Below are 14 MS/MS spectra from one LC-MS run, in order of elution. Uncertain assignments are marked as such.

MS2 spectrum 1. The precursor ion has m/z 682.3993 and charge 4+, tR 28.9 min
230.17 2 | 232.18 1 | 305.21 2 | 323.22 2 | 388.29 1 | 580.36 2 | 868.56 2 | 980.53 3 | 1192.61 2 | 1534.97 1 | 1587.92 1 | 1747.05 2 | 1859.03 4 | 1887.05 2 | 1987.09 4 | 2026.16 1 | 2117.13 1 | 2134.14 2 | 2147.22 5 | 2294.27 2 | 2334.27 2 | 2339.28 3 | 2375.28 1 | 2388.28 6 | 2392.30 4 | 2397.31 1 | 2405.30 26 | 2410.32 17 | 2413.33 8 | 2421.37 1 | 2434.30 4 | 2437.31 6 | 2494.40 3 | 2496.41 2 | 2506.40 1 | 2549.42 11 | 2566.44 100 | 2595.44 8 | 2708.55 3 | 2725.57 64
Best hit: (tmtpro)-MK(tmtpro)PHK(tmtpro)PDREDEK(tmtpro) (prob. 0.65); or another sequence or form (prob. 0.35)
Neutral mass: 2725.568 Da
Interpreted peaks:
305.21	cleaved tag
580.36	y2
868.56	b2
980.53	y5
1192.61	y7
1534.97	b5
1747.05	b7
1859.03	y10
2147.22	b10

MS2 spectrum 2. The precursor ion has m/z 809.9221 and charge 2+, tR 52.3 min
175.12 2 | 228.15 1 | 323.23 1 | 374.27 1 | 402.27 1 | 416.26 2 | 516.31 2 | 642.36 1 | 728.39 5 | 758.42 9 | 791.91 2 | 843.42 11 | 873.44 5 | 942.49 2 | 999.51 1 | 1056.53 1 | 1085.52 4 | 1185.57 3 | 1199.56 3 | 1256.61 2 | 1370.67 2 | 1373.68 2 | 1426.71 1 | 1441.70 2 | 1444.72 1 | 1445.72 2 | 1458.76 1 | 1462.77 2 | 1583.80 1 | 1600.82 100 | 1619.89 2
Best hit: not identified
Neutral mass: 1617.830 Da

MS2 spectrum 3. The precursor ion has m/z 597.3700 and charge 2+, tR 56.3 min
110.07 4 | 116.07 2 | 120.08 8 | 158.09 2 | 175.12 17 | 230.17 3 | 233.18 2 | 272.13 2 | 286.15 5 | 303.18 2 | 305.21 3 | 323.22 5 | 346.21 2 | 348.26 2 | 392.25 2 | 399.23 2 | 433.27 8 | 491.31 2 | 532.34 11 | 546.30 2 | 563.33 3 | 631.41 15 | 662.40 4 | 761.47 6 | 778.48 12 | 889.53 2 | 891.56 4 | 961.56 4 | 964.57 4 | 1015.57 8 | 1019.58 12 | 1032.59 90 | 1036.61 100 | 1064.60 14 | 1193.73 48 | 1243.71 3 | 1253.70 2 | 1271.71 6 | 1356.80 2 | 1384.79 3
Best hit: (tmtpro)-QVVFLQR (prob. 0.99)
Explained intensity: 36%; Neutral mass: 1192.725 Da; Stretches of unproven order: none
Interpreted peaks:
120.08	immonium F
158.09	y1-NH3
175.12	y1
286.15	y2-NH3
303.18	y2
305.21	cleaved tag
346.21	VVF internal
399.23	y3-NH3
433.27	b1
532.34	b2
546.30	y4-NH3
563.33	y4
631.41	b3
662.40	y5
761.47	y6
778.48	b4
891.56	b5
1193.73	precursor

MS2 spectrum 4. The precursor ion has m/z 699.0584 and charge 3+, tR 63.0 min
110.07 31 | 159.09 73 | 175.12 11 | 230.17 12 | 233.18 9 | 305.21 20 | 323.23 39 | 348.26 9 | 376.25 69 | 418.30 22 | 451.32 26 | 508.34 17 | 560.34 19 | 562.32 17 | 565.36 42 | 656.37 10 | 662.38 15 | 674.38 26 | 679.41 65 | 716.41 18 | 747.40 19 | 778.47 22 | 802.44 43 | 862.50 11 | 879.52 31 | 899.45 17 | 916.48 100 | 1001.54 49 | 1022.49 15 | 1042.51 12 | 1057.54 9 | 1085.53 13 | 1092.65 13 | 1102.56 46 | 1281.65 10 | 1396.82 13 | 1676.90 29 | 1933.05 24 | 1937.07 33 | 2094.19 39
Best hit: (tmtpro)-APSNQNWLTVNGGK(tmtpro) selected as M+1 (prob. 0.99)
Explained intensity: 61%; Neutral mass: 2094.153 Da (M+1 peak); Stretches of unproven order: P2-S3
Interpreted peaks:
159.09	immonium W
305.21	cleaved tag
348.26	a1
376.25	b1
451.32	y1
508.34	y2
560.34	b3
565.36	y3
656.37	b4-H2O
662.38	y4-NH3
674.38	b4
679.41	y4
778.47	y5
802.44	b5
862.50	y6-NH3
879.52	y6
899.45	b6-NH3
916.48	b6
1085.53	b7-NH3
1102.56	b7

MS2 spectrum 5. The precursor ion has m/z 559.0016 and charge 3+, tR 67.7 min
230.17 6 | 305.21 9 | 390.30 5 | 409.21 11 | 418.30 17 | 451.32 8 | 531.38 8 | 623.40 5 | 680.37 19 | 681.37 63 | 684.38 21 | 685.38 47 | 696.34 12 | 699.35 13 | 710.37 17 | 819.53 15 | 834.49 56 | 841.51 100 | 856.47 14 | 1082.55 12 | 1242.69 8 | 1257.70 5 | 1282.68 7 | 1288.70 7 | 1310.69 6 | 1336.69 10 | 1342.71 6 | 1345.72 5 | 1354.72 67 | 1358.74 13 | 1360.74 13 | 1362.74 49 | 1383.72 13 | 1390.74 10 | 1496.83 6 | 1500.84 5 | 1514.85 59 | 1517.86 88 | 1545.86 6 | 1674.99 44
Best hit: (tmtpro)-LLSTDPVTAK(tmtpro) with a sodium ion in place of a proton (+21.982 Da) (unlocalised) (prob. 0.40); or another sequence or form (prob. 0.60)
Neutral mass: 1673.983 Da
Interpreted peaks:
305.21	cleaved tag
390.30	a1
418.30	b1
451.32	y1
531.38	b2
623.40	y3
819.53	y5
856.47	b5
1257.70	y9
1674.99	precursor

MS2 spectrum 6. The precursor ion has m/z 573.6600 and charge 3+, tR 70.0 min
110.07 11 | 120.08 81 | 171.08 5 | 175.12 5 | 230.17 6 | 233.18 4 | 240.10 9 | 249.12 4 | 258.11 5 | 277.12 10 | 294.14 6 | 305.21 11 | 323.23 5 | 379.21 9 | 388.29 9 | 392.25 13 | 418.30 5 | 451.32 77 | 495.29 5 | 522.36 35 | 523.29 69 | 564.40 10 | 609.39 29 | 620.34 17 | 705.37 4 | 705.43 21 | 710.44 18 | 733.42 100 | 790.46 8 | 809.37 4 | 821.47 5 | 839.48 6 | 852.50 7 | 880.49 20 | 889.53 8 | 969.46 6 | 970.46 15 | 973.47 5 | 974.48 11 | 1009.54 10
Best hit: (tmtpro)-SMPLFETSAK(tmtpro) (prob. 0.99)
Explained intensity: 78%; Neutral mass: 1717.958 Da; Cleavage: one end was not made by the enzyme; Stretches of unproven order: none
Interpreted peaks:
120.08	immonium F
249.12	FE-CO internal
277.12	FE internal
305.21	cleaved tag
392.25	b1
451.32	y1
495.29	a2
522.36	y2
523.29	b2
609.39	y3
620.34	b3
705.43	a4
710.44	y4
733.42	b4
821.47	y5-H2O
839.48	y5
852.50	a5
880.49	b5
1009.54	b6

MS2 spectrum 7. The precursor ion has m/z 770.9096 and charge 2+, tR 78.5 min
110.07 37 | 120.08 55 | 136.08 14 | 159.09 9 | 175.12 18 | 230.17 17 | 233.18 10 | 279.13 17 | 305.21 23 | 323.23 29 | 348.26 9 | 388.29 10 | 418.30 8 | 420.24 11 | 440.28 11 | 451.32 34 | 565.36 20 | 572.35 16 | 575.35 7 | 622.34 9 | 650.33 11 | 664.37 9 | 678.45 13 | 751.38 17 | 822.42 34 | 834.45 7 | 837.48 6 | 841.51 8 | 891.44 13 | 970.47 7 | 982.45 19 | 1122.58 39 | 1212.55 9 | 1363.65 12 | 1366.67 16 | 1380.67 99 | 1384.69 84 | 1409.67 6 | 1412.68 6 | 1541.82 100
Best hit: (tmtpro)-DLMSW(diox)INGIR (prob. 0.35); or another sequence or form (prob. 0.65)
Neutral mass: 1539.805 Da
Interpreted peaks:
159.09	immonium W
175.12	y1
305.21	cleaved tag
420.24	b1
572.35	y5
664.37	b3

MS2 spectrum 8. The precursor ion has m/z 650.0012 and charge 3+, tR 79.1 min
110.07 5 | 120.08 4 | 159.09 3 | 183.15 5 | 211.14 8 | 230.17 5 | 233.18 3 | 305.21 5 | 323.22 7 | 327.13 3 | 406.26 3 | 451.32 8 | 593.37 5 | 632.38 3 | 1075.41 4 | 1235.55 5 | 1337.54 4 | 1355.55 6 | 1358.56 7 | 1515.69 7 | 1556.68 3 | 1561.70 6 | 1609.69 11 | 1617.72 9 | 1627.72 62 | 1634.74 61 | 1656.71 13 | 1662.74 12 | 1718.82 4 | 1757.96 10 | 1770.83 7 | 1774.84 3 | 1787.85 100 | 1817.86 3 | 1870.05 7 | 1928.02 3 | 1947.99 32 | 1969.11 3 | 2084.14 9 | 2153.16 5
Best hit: not identified
Neutral mass: 1946.982 Da

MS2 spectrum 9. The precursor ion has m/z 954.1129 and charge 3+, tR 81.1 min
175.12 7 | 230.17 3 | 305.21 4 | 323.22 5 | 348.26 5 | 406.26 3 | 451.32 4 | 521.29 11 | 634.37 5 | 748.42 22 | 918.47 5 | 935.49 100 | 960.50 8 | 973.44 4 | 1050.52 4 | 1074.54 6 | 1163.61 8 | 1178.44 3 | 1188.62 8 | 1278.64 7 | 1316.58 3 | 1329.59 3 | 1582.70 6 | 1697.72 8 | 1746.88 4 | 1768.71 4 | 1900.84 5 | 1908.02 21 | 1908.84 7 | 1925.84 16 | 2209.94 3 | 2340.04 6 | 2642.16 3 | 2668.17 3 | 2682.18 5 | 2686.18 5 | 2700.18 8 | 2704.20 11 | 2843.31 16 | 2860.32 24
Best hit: (tmtpro)-TDLNPDNLQGGDDLDPNYVLSSR plus a calcium ion in place of two protons (+37.947 Da), site not determined (prob. 0.90)
Neutral mass: 2859.317 Da
Interpreted peaks:
175.12	y1
305.21	cleaved tag
406.26	b1
521.29	b2
634.37	b3
748.42	b4
918.47	y8-NH3
935.49	y8
960.50	b6
1050.52	y9
1074.54	b7
1163.61	y10
1278.64	y11
1582.70	b12
1697.72	b13
1900.84	y17
1925.84	b15
2209.94	y20-NH3
2340.04	y21
2860.32	precursor

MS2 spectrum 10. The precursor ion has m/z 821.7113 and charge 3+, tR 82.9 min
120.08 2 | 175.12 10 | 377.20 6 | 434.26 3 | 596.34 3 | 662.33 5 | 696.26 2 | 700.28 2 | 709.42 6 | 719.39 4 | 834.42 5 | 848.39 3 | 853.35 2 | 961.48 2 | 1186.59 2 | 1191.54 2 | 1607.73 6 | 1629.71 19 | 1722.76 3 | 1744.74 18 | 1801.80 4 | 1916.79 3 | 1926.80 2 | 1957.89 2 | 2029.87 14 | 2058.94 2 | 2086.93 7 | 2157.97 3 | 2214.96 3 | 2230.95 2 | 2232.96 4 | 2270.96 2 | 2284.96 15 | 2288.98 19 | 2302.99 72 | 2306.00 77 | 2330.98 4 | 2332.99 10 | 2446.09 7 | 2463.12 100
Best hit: (tmtpro)-ELGDDC(cam)NFGPALGEVGEAMR plus a sodium ion in place of a proton (+21.982 Da), site not determined (prob. 0.90)
Neutral mass: 2462.112 Da
Interpreted peaks:
120.08	immonium F
175.12	y1
377.20	y3
434.26	b1
662.33	y6
719.39	b4
848.39	y8
961.48	y9
1186.59	y12
1607.73	y15
1744.74	y16
1801.80	b14
1916.79	y18
1957.89	b16
2029.87	y19
2058.94	a17
2086.93	b17
2157.97	b18
2463.12	precursor

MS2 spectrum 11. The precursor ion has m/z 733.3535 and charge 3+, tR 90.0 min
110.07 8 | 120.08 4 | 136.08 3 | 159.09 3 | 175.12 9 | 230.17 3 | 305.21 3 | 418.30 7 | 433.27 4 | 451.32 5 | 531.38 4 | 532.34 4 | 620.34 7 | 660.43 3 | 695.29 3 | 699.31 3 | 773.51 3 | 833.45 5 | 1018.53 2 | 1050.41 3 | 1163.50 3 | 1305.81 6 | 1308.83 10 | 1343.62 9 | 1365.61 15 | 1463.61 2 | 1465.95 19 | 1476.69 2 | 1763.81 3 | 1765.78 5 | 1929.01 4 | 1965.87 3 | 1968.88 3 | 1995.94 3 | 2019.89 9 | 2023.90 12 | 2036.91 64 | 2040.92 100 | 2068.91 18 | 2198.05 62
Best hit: unidentified
Neutral mass: 2197.039 Da

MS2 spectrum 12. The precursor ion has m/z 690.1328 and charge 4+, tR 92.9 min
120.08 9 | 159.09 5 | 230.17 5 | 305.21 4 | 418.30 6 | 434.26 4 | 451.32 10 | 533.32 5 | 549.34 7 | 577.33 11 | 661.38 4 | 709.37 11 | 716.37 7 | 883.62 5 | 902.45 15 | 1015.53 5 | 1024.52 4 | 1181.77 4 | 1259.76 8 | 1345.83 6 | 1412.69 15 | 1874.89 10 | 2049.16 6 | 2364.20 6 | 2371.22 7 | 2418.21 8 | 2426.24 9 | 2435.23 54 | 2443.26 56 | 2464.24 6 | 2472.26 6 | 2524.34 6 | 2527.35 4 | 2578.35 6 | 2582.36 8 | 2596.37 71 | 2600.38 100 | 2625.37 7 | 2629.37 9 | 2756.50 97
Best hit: (tmtpro)-LMC(cam)PQEIVDYIADK(tmtpro)K(tmtpro), carrying a sodium ion in place of a proton (+21.982 Da) at an undetermined site (prob. 0.40); or another sequence or form (prob. 0.60)
Neutral mass: 2756.502 Da
Interpreted peaks:
305.21	cleaved tag
418.30	b1
451.32	y1
549.34	b2
709.37	b3
883.62	y2
1345.83	y6
1412.69	b9
1874.89	b13
2049.16	y12

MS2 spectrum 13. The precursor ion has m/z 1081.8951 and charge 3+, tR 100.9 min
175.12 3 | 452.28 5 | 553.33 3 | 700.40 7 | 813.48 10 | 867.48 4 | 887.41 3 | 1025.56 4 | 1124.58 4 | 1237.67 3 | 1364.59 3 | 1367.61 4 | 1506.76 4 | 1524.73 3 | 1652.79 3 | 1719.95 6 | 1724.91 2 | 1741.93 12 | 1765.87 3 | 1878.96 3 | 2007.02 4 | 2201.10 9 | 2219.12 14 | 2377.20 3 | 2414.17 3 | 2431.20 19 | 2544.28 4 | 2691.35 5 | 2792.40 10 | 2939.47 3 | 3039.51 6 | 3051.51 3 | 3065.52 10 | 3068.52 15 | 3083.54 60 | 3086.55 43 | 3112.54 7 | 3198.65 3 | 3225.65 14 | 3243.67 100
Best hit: (tmtpro)-FTFIPDQSFDQLLQLQEITLHNNR with a sodium ion in place of a proton (+21.982 Da); the site is not settled (prob. 0.90)
Neutral mass: 3242.663 Da
Interpreted peaks:
175.12	y1
452.28	b1
553.33	b2
700.40	b3
813.48	b4
867.48	y7
1025.56	b6
1124.58	y9
1237.67	y10
1524.73	b10
1652.79	b11
1719.95	y14
1765.87	b12
1878.96	b13
2007.02	b14
2201.10	y18-H2O
2219.12	y18
2377.20	b17
2414.17	y20-NH3
2431.20	y20
2544.28	y21
2691.35	y22
2792.40	y23
3243.67	precursor

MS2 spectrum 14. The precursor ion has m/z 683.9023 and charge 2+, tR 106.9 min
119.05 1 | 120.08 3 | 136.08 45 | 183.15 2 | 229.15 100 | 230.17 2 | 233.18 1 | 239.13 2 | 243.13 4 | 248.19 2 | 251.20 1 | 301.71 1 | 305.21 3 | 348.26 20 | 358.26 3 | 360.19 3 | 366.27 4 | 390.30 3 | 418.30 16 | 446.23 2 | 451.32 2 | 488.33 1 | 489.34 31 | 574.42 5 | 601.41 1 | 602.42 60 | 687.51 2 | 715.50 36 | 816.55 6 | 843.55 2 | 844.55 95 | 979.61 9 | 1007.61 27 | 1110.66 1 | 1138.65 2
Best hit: (tmtpro)-LAIIEYMPL (prob. 0.99)
Explained intensity: 90%; Neutral mass: 1365.790 Da; Cleavage: one end was not made by the enzyme; Stretches of unproven order: P8-L9
Interpreted peaks:
136.08	immonium Y
229.15	y2
243.13	IE internal
305.21	cleaved tag
360.19	y3
390.30	a1
418.30	b1
489.34	b2
574.42	a3
602.42	b3
687.51	a4
715.50	b4
816.55	a5
844.55	b5
979.61	a6
1007.61	b6
1110.66	a7
1138.65	b7

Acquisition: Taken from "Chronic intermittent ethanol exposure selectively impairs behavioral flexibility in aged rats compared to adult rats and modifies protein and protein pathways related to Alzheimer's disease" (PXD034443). Species of origin: Rattus norvegicus. Conditions of this sample: material: hippocampus; time: aged (70 weeks old at start); tmt mix: ethanol gavage and water gavage rats; fraction: 12. The proteins underwent trypsin digestion. Recorded on Q Exactive HF.